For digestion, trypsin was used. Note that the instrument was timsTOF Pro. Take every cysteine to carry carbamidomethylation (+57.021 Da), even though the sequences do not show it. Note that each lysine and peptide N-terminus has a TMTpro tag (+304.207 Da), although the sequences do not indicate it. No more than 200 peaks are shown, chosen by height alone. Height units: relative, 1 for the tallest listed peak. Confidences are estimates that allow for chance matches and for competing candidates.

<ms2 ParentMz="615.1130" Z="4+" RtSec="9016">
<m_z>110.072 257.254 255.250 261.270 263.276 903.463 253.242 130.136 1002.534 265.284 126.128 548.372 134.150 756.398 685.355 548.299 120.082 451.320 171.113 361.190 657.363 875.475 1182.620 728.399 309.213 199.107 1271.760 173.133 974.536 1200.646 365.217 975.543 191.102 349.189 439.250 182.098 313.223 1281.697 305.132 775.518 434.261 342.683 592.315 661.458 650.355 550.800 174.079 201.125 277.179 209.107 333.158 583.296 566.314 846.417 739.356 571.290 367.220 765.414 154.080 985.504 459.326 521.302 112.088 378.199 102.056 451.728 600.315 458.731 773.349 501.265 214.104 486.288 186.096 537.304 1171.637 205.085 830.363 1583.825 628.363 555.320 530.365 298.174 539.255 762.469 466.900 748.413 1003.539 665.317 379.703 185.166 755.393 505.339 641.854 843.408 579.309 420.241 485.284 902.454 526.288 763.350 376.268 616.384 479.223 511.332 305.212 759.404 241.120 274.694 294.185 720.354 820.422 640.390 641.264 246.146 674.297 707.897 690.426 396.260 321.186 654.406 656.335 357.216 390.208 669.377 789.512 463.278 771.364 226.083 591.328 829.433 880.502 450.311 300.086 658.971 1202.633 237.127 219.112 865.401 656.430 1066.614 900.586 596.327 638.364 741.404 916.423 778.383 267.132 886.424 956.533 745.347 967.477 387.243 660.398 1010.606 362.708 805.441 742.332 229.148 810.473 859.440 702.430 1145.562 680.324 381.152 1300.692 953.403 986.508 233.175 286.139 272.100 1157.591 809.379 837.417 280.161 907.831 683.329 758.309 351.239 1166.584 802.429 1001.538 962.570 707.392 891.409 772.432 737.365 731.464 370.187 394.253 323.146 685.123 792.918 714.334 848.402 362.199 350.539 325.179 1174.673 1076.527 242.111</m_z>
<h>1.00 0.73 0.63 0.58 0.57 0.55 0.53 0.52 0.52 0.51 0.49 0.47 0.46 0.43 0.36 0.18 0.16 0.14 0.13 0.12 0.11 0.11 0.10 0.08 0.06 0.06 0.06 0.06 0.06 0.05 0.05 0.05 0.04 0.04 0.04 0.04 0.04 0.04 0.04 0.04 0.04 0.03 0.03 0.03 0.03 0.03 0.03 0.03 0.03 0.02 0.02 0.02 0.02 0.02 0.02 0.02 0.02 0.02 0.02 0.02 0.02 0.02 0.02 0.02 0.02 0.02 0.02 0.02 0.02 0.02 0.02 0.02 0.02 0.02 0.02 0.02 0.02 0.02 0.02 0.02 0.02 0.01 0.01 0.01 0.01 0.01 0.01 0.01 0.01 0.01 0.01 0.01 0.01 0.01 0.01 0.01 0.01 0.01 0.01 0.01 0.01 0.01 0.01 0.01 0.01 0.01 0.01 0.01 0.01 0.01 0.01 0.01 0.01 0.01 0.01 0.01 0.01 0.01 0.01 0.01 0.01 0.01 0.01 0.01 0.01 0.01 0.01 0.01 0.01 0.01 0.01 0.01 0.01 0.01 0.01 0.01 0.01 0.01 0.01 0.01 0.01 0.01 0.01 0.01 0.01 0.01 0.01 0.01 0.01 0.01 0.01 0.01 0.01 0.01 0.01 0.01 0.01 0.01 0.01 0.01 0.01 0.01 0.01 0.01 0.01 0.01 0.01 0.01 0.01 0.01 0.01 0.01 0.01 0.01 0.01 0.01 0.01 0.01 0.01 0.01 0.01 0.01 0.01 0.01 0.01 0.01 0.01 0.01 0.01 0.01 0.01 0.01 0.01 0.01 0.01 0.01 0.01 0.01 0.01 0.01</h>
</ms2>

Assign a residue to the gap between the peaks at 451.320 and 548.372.
Measured gap 97.052 versus residue mass 97.053: a match to proline (P).

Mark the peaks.
451.320 (y1 +K); 548.372 (y2 +P); 274.694 (y2^2); 661.458 (y3 +L); 434.261 (b1 +E); 548.299 (b2 +N); 685.355 (b3 +H); 756.398 (b4 +A); 903.463 (b5 +F); 1002.534 (b6 +V); 1200.646 (b8 +PT); 650.355 (b9^2 +V); 792.918 (b12^2 +LDG); 530.365 (y2-H2O); 370.187 (b4-NH3^2); 985.504 (b6-NH3); 1182.620 (b8-H2O); 592.315 (b8-NH3^2); 1281.697 (b9-H2O); 657.363 (a3); 728.399 (a4); 875.475 (a5); 974.536 (a6); 171.113 (PT-CO internal); 199.107 (PT internal); 201.125 (TV internal); 219.112 (AF internal); 286.139 (LDG internal); 298.174 (VPT internal); 323.146 (NHA internal); 526.288 (PTVLD internal); 102.056 (immonium E); 110.072 (immonium H); 120.082 (immonium F); 305.212 (tag ion); 126.128 (tag reporter); 130.136 (tag reporter); 134.150 (tag reporter); 975.543 (a6 13C); 986.508 (b6-NH3 13C); 1003.539 (b6 13C)

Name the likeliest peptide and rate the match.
{"ENHAFVPTVLDGVLLPK": 0.99}

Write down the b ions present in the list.
b1, b2, b3, b4, b5, b6, b8, b9 and b12.

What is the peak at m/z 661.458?
At m/z 661.458: y3, corresponding to the last 3 residues (LPK), charge 1+.

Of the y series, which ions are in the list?
y1, y2 and y3.